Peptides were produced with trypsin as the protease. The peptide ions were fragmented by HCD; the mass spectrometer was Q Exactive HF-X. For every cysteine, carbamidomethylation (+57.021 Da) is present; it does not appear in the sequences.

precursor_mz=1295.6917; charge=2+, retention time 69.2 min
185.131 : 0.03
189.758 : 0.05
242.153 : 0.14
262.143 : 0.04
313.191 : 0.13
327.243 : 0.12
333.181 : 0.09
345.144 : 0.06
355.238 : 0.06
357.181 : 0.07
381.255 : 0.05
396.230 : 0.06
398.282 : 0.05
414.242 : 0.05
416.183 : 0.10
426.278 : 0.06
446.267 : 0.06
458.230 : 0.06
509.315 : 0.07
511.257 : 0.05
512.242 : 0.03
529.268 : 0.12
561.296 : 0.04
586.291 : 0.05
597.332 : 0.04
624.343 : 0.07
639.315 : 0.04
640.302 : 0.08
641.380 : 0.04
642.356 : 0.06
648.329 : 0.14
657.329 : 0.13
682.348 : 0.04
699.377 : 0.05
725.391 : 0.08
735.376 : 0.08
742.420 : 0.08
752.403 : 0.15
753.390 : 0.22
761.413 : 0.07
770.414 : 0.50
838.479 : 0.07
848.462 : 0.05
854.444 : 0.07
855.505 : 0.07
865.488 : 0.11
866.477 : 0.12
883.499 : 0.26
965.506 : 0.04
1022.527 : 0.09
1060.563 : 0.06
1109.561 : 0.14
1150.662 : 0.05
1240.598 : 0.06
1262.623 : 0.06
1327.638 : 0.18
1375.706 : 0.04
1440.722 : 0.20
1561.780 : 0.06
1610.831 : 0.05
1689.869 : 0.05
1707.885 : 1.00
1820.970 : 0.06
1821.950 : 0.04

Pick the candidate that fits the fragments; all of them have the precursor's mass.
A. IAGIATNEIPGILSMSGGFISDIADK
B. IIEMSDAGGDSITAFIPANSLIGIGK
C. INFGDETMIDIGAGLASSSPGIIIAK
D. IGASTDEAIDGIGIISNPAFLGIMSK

The answer is A.

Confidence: almost certain, 99%
Assigned peaks: [(1707.89, "y17"), (770.41, "b8"), (883.50, "b9"), (753.39, "b8-NH3"), (1440.72, "y14"), (1327.64, "y13"), (752.40, "b8-H2O"), (242.15, "b3"), (648.33, "y6"), (1109.56, "y11"), (313.19, "internal AGIA"), (866.48, "b9-NH3"), (327.24, "a4"), (865.49, "b9-H2O"), (416.18, "internal ATNE"), (333.18, "y3"), (1022.53, "y10"), (742.42, "a8"), (509.32, "b6-H2O"), (624.34, "b7-NH3"), (855.51, "a9"), (854.44, "y17²⁺"), (357.18, "internal NEI"), (761.41, "y7"), (446.27, "y4"), (426.28, "b5"), (355.24, "b4"), (458.23, "internal TNEI"), (1820.97, "y18"), (1240.60, "y12"), (345.14, "internal TNE"), (381.26, "internal IPGI"), (398.28, "a5"), (1610.83, "y16"), (1689.87, "y17-H2O"), (1150.66, "b12"), (561.30, "y5"), (965.51, "y9"), (262.14, "y2"), (185.13, "b2")]